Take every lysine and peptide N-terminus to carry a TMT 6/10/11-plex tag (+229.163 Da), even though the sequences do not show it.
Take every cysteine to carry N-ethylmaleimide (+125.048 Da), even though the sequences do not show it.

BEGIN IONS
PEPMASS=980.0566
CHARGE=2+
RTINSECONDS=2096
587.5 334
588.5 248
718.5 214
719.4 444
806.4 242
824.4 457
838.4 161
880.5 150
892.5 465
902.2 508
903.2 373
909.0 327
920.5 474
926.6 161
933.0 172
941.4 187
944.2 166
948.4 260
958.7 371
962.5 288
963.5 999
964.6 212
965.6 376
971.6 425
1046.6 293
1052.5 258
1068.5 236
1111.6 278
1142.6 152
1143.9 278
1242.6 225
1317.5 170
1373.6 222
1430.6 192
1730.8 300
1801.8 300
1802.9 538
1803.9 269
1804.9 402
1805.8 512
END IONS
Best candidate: KTGYSFVNCK, probability 0.90
Molecular formula: C81[13C]12H146N17[15N]3O23S; Calculated mass: 1958.0904 Da; Precursor error: +4.2 ppm; Backbone bonds with an ion: 3 of 9; Protein: Elongation factor Ts, mitochondrial (Tsfm, Q9CZR8); Neutral mass: 1958.099 Da; Residues whose order the peaks leave open: T2-F6, N8-K10
Marked peaks:
587.5 b1
718.5 y3
880.5 a4
1142.6 b6

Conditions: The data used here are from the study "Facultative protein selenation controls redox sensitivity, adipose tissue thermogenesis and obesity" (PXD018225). The material is from Mus musculus. Protease: trypsin. MS2 spectra: CID, acquired on LTQ Orbitrap Velos. Expect fragment mass errors of up to 0.5 m/z.